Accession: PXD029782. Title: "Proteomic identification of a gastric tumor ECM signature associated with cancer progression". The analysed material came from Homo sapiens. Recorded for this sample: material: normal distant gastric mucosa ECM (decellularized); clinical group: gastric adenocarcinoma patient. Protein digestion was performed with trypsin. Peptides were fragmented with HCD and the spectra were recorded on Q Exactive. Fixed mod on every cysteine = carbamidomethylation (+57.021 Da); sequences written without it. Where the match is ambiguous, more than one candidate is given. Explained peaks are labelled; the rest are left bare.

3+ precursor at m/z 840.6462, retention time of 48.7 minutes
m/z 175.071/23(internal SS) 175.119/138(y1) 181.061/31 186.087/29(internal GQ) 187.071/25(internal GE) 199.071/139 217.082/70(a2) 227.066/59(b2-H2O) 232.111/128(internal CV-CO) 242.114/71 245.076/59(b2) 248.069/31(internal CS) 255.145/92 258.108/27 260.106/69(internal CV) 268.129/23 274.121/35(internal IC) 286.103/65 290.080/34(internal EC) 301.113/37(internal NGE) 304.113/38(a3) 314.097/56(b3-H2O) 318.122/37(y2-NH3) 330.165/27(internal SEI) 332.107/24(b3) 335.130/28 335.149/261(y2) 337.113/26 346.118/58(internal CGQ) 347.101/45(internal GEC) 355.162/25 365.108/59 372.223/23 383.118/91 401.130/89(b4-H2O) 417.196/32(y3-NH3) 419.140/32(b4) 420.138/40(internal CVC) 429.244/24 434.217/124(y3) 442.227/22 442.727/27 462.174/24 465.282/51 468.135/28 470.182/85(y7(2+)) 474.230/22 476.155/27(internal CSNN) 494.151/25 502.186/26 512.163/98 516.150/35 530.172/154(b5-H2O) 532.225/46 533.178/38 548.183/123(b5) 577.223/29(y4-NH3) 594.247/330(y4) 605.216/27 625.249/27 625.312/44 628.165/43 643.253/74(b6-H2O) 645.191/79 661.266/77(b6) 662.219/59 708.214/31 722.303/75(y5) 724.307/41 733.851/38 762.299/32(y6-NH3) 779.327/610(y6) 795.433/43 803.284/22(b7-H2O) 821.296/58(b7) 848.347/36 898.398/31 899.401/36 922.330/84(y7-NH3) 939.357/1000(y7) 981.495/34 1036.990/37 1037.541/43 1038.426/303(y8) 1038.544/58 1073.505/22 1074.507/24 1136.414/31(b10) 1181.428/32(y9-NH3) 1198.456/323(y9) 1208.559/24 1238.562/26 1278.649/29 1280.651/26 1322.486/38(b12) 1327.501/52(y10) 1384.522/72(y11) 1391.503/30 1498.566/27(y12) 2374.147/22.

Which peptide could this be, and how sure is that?
* EN[Deamidated]SSEICSNNGECVCGQCVCR (confidence 95%)